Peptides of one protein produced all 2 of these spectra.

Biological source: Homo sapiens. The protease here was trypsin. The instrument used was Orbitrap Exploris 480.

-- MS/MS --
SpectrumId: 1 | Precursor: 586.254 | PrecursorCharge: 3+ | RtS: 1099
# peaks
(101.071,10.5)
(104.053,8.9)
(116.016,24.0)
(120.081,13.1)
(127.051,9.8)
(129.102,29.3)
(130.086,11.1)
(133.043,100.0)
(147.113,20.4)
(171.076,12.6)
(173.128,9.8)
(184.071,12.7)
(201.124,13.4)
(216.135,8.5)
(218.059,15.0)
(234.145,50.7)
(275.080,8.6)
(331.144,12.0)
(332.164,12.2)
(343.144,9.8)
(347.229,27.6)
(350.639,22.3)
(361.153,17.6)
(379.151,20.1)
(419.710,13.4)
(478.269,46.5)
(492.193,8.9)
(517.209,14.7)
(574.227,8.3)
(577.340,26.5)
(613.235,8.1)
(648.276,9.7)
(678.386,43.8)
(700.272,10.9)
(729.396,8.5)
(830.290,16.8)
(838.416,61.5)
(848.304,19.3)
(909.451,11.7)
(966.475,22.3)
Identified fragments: 147.113 -> y1; 234.145 -> y2; 347.229 -> y3; 478.269 -> y4; 577.340 -> y5; 678.386 -> y6; 838.416 -> y7; 419.710 -> y7^2; 909.451 -> y8; 966.475 -> y9; 331.144 -> b3; 517.209 -> b5; 574.227 -> b6; 848.304 -> b9; 129.102 -> y1-H2O; 130.086 -> y1-NH3; 216.135 -> y2-H2O; 613.235 -> b7-H2O; 830.290 -> b9-H2O; 173.128 -> internal TV-CO; 201.124 -> internal TV; 218.059 -> internal GC(cam); 275.080 -> internal GC(cam)G; 332.164 -> internal TVM; 343.144 -> internal C(cam)TV-H2O; 361.153 -> internal C(cam)TV; 492.193 -> internal C(cam)TVM; 104.053 -> immonium M; 133.043 -> immonium C(cam)
Top hit: LGC(cam)GEGGC(cam)GAC(cam)TVMLSK (near certain)

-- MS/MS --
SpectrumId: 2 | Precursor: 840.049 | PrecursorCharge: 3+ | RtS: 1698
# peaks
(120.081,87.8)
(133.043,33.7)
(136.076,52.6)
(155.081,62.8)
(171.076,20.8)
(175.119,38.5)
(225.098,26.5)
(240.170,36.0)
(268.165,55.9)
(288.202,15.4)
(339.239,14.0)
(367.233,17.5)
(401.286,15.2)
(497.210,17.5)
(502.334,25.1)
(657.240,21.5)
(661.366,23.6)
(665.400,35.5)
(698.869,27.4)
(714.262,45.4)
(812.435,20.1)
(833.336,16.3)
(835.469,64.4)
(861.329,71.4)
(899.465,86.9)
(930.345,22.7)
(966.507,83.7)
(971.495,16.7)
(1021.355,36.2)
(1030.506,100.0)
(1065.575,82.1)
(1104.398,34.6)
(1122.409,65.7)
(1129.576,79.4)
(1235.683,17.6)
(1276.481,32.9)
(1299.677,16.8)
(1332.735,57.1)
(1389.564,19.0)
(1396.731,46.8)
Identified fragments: 175.119 -> y1; 288.202 -> y2; 401.286 -> y3; 502.334 -> y4; 665.400 -> y5; 812.435 -> y6; 899.465 -> y7; 1030.506 -> y8; 1129.576 -> y9; 1299.677 -> y11; 1396.731 -> y12; 698.869 -> y12^2; 225.098 -> b2; 497.210 -> b5; 657.240 -> b6; 714.262 -> b7; 861.329 -> b8; 1021.355 -> b9; 1122.409 -> b10; 1276.481 -> b12; 1389.564 -> b13; 835.469 -> y7-CH4SO; 966.507 -> y8-CH4SO; 1065.575 -> y9-CH4SO; 1235.683 -> y11-CH4SO; 1332.735 -> y12-CH4SO; 1104.398 -> b10-H2O; 833.336 -> a8; 155.081 -> internal PG; 268.165 -> internal PGI; 367.233 -> internal PGIV; 120.081 -> immonium F; 133.043 -> immonium C(cam); 136.076 -> immonium Y
Top hit: SHGSQC(cam)GFC(cam)TPGIVMSM(ox)YTLLR (near certain)

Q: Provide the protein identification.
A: Xanthine dehydrogenase/oxidase (XDH, P47989).

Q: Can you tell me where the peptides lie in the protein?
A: LGCGEGGCGACTVMLSK (41-57), SHGSQCGFCTPGIVMSMYTLLR (108-129).

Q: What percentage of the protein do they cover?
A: 3% of the protein: 39 of 1333 residues.